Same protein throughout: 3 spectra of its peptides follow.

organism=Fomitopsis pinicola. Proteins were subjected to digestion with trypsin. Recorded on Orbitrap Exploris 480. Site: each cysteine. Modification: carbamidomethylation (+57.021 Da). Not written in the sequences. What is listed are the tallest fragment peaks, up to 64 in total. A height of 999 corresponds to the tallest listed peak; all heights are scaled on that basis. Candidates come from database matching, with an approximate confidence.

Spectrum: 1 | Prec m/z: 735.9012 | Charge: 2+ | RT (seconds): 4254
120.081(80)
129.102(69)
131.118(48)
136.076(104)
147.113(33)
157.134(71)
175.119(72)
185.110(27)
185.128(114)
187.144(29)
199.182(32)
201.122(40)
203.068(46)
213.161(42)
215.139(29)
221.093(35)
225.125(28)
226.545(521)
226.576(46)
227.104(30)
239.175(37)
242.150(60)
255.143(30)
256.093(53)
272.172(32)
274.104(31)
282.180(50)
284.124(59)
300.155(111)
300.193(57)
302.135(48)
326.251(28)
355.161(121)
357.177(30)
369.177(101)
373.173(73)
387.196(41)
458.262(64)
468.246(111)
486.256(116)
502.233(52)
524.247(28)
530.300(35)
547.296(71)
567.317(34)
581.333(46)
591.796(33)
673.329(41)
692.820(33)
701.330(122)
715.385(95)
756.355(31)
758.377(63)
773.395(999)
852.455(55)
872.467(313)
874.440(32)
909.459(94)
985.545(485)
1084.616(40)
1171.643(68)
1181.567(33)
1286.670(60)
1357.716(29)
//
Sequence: IADSVLVPEFQPR
Probability correct: 99%
Ions assigned:
120.081  imm(F)
157.134  a2
175.119  y1
185.128  b2
203.068  int(DS)
213.161  int(VL)
227.104  int(PE)
255.143  y2-NH3
256.093  int(ADS-H2O)
272.172  y2
274.104  int(ADS)
282.180  int(SVL-H2O)
284.124  int(DSV-H2O)
300.155  b3
300.193  int(SVL)
302.135  int(DSV)
369.177  b4-H2O
373.173  int(ADSV)
387.196  y6^2+
458.262  a5
468.246  b5-H2O
486.256  b5
502.233  int(PEFQ)
547.296  y4
581.333  b6-H2O
773.395  y6
872.467  y7
985.545  y8
1084.616  y9
1171.643  y10
1286.670  y11
1357.716  y12

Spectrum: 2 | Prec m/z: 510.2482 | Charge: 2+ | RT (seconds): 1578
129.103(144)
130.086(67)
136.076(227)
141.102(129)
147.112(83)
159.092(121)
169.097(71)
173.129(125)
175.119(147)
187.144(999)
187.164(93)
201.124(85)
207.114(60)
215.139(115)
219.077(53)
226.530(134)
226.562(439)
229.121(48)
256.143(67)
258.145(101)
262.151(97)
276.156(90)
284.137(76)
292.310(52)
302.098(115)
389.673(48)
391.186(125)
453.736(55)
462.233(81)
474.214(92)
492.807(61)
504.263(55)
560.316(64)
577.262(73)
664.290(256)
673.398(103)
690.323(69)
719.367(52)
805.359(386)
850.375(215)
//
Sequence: TLDADIDEK
Probability correct: 99%
Ions assigned:
129.103  y1-H2O
130.086  y1-NH3
147.112  y1
187.144  a2
215.139  b2
258.145  y2-H2O
276.156  y2
302.098  int(DAD)
391.186  y3
504.263  y4
690.323  y6
805.359  y7

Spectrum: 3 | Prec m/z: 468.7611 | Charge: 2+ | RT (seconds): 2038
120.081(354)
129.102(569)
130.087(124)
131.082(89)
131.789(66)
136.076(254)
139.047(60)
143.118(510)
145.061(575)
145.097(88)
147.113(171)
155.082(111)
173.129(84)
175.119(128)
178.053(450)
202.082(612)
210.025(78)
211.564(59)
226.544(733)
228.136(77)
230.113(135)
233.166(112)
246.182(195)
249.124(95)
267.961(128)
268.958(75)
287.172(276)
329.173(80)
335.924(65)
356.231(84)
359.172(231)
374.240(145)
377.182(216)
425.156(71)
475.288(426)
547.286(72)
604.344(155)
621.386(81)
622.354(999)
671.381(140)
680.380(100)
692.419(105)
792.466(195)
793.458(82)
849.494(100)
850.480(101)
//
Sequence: SGGIFTQVK
Probability correct: 99%
Ions assigned:
120.081  imm(F)
129.102  y1-H2O
130.087  y1-NH3
145.061  b2
147.113  y1
202.082  b3
228.136  int(QV)
230.113  int(TQ)
246.182  y2
249.124  int(FT)
356.231  y3-H2O
359.172  int(FTQ-H2O)
374.240  y3
377.182  int(FTQ)
475.288  y4
604.344  y5-H2O
622.354  y5
792.466  y7

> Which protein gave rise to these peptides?
Ubiquitin-activating enzyme E1 1 (FOMPIDRAFT_1022284, S8EFE0, Fomitopsis schrenkii).

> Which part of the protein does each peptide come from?
SGGIFTQVK (254-262), TLDADIDEK (330-338), IADSVLVPEFQPR (746-758).

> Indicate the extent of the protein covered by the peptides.
A total of 31 of 1008 residues (3%).